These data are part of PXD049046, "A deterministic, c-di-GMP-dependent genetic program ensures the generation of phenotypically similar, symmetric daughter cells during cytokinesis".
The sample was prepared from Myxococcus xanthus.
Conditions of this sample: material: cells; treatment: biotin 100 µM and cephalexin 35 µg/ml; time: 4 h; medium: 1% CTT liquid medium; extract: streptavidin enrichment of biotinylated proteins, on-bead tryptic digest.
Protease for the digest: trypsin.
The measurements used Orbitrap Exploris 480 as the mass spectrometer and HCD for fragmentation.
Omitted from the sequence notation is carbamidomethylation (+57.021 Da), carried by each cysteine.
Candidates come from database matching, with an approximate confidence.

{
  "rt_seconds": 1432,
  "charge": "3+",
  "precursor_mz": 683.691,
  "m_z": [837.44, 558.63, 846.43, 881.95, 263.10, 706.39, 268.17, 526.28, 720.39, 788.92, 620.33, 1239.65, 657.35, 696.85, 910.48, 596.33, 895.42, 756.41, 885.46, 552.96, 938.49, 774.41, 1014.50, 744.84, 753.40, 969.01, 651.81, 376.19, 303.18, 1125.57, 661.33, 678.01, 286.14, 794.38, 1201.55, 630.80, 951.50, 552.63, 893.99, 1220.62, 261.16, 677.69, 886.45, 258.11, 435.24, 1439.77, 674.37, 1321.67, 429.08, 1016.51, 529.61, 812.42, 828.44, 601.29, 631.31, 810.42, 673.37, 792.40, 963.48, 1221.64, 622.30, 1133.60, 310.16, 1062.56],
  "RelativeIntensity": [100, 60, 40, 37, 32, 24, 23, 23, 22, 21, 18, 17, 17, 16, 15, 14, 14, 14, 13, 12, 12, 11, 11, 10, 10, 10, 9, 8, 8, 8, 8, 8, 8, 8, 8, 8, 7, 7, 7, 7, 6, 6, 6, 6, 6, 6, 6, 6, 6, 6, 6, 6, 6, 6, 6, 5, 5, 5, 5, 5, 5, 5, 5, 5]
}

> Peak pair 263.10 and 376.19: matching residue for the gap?
The difference is 113.09, which corresponds to leucine or isoleucine (L/I), residue mass 113.08.

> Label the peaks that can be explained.
303.18 y2 +QR, 657.35 y3 +K[Biotin], 756.41 y4 +V, 885.46 y5 +E, 1014.50 y6 +E, 1239.65 y8 +PK, 620.33 y8++, 1439.77 y10 +SL, 720.39 y10++, 788.92 y11++ +H, 837.44 y12++ +P, 558.63 y12+++, 893.99 y13++ +I, 596.33 y13+++, 951.50 y14++ +D, 263.10 b2 +FD, 376.19 b3 +I, 810.42 b7, 1125.57 y7-NH3, 1221.64 y8-H2O, 828.44 y12-H2O++, 792.40 b7-H2O, 677.69 precursor-H2O+++, 678.01 precursor-NH3+++, 435.24 int IPHS

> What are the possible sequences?
FDIPHSLPKEEVK[Biotin]QR [90%]